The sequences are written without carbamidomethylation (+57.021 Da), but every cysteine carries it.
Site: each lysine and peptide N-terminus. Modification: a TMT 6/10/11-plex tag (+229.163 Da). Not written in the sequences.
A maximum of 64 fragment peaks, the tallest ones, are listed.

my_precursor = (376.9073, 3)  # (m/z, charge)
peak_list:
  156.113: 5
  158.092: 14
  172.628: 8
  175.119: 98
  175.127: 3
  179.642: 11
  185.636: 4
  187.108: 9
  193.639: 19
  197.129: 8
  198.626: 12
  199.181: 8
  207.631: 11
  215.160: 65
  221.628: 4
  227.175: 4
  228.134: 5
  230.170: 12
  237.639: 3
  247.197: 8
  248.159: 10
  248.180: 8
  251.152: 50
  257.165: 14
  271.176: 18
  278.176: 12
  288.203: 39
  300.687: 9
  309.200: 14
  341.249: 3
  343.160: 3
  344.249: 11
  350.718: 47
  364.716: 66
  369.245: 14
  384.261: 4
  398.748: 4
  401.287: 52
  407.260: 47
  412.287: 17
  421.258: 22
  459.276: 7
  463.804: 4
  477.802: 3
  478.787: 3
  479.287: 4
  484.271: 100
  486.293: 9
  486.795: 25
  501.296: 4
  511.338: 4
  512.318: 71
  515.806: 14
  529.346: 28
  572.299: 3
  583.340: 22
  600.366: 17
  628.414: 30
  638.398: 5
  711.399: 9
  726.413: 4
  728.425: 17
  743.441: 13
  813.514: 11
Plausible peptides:
  RDVQLIR (prob. 0.99)
Chemical formula: C46[13C]4H90N15[15N]O13; Monoisotopic mass: 1127.6978 Da; Precursor mass error: +2.0 ppm; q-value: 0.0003; Source protein: Plectin (PLEC, Q15149); Species: Homo sapiens; Measured neutral mass: 1127.700 Da; Order not fixed by the main ion series: none
Peak assignments:
175.119 y1
288.203 y2
401.287 y3
529.346 y4
628.414 y5
743.441 y6
193.639 b1++
501.296 b2
251.152 b2++
600.366 b3
300.687 b3++
728.425 b4
364.716 b4++
421.258 b5++
477.802 b6++
158.092 y1-NH3
271.176 y2-NH3
384.261 y3-NH3
511.338 y4-H2O
512.318 y4-NH3
726.413 y6-NH3
484.271 b2-NH3
583.340 b3-NH3
711.399 b4-NH3
199.181 internal-LI-CO
227.175 internal-LI
228.134 internal-VQ
343.160 internal-DVQ
230.170 whole tag

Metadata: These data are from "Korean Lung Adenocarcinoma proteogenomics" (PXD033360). Organism: Homo sapiens. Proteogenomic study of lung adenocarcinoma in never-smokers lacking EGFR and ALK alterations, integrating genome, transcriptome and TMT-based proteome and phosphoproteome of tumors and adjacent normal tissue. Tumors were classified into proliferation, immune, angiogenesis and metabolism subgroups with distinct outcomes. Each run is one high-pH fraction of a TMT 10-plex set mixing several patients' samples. Sample details: material: lung tissue; clinical group: never-smoker lung adenocarcinoma without EGFR or ALK alteration; extract: tryptic peptides, high-pH reversed-phase fraction, global proteome; fraction: 14. Enzymatic digestion was performed using trypsin. Tandem mass spectra were obtained on Q Exactive by means of HCD fragmentation.